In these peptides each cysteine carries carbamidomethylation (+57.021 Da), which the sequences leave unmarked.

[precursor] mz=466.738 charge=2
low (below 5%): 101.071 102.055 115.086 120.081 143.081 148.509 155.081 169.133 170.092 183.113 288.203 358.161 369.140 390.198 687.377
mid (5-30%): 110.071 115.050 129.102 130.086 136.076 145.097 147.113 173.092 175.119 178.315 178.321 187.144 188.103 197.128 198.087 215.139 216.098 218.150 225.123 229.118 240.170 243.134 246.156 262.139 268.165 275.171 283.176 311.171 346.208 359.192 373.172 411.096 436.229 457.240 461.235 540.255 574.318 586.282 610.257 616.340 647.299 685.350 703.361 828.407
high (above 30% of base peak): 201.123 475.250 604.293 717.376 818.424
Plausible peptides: {"[Carbamyl]-ATLEEAGAK": "probable, 85%"}
Mods: carbamylation on the N-terminus; Formula: C38H65N11O16; Theoretical neutral mass: 931.4611 Da; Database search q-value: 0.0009; Measured neutral mass: 931.461 Da; Stretches of unproven order: none
Peak annotations: E immonium (102.055) | b1 (115.050) | y1-H2O (129.102) | y1-NH3 (130.086) | y1 (147.113) | int. TL-CO (187.144) | a2 (188.103) | int. TL-H2O (197.128) | b2-H2O (198.087) | y2-NH3 (201.123) | int. TL (215.139) | b2 (216.098) | y2 (218.150) | int. LE-H2O (225.123) | int. LE (243.134) | y3 (275.171) | b3-H2O (311.171) | y4 (346.208) | y7(2+) (359.192) | y5-H2O (457.240) | y5 (475.250) | y6-H2O (586.282) | y6 (604.293) | y7 (717.376) | y8 (818.424)

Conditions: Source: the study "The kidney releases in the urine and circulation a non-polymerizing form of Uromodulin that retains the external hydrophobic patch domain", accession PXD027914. Recorded for this sample: organism: Homo sapiens; method: Orbitrap Fusion Lumos, trypsin digest, EThcD. Protein cleavage by trypsin. For these spectra the fragmentation method was HCD.